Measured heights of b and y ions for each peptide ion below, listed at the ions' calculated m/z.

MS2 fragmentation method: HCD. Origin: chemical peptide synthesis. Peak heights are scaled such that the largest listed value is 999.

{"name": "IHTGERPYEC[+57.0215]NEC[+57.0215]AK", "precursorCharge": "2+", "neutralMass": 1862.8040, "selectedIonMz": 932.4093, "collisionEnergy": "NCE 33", "x": [147.11, 218.15, 251.15, 352.20, 378.18, 507.22, 538.26, 621.27, 622.28, 679.30, 694.36, 743.82, 781.30, 807.34, 823.84, 859.36, 875.87, 954.48, 1083.52, 1170.46, 1326.56, 1357.60, 1486.64, 1512.62, 1613.67, 1646.67, 1717.71], "intensity": [183, 274, 999, 253, 520, 150, 86, 111, 74, 128, 261, 416, 183, 427, 354, 250, 619, 101, 248, 247, 52, 132, 321, 194, 450, 80, 45], "ion": ["y1", "y2", "b2", "b3", "y3", "y4", "b5", "y5", "b10^2+", "b11^2+", "b6", "b12^2+", "y6", "y13^2+", "b13^2+", "b14^2+", "y14^2+", "b8", "b9", "y9", "y10", "b11", "b12", "y12", "y13", "b13", "b14"]}

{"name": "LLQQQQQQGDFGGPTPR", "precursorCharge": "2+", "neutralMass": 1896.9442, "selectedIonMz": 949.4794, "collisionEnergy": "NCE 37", "x": [175.12, 227.18, 272.17, 355.23, 373.22, 470.27, 483.29, 527.29, 584.32, 611.35, 731.38, 846.41, 903.43, 1031.49, 1159.55, 1287.61, 1415.67, 1543.72], "intensity": [117, 230, 377, 200, 12, 122, 78, 231, 364, 55, 999, 105, 536, 345, 285, 244, 173, 80], "ion": ["y1", "b2", "y2", "b3", "y3", "y4", "b4", "y5", "y6", "b5", "y7", "y8", "y9", "y10", "y11", "y12", "y13", "y14"]}

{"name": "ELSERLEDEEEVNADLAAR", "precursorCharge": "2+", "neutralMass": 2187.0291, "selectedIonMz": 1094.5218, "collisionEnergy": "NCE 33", "x": [175.12, 317.19, 430.28, 545.30, 615.31, 616.34, 680.30, 730.38, 829.45, 857.44, 865.42, 958.50, 972.46, 973.46, 1030.00, 1087.54, 1101.51, 1216.58, 1230.55, 1331.61, 1359.59, 1573.73, 1758.77], "intensity": [242, 34, 999, 31, 99, 41, 43, 116, 174, 161, 362, 158, 892, 253, 443, 218, 56, 725, 39, 188, 111, 117, 167], "ion": ["y1", "y3", "y4", "y5", "b5", "y6", "b11^2+", "y7", "y8", "b7", "y15^2+", "y9", "b8", "y17^2+", "y18^2+", "y10", "b9", "y11", "b10", "y12", "b11", "y14", "b15"]}

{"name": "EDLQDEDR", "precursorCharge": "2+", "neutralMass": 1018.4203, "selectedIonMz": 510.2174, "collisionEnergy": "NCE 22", "x": [175.12, 245.08, 290.15, 331.64, 358.16, 388.18, 419.19, 534.22, 662.27, 775.36], "intensity": [120, 212, 132, 157, 81, 267, 161, 999, 412, 209], "ion": ["y1", "b2", "y2", "y5^2+", "b3", "y6^2+", "y3", "y4", "y5", "y6"]}

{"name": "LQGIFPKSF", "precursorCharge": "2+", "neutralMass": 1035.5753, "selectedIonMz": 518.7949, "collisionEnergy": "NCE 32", "x": [166.09, 242.15, 253.12, 299.17, 381.21, 412.26, 436.26, 462.25, 478.27, 559.32, 625.33, 656.38, 738.42, 795.44, 871.50, 923.50], "intensity": [103, 416, 101, 281, 129, 24, 6, 17, 999, 9, 395, 7, 29, 479, 8, 27], "ion": ["y1", "b2", "y2", "b3", "y3", "b4", "b8^2+", "y8^2+", "y4", "b5", "y5", "b6", "y6", "y7", "b8", "y8"]}

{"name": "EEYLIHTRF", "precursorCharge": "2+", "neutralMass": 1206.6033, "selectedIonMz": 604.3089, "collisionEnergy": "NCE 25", "x": [166.09, 259.09, 280.65, 322.19, 337.19, 393.73, 422.16, 423.24, 475.27, 521.77, 535.24, 539.79, 560.29, 648.32, 673.38, 785.38, 786.46, 886.43, 949.53, 1078.57], "intensity": [10, 322, 42, 69, 73, 84, 345, 274, 412, 226, 194, 75, 999, 47, 682, 60, 327, 17, 308, 8], "ion": ["y1", "b2", "y4^2+", "y2", "y5^2+", "y6^2+", "b3", "y3", "y7^2+", "b8^2+", "b4", "y8^2+", "y4", "b5", "y5", "b6", "y6", "b7", "y7", "y8"]}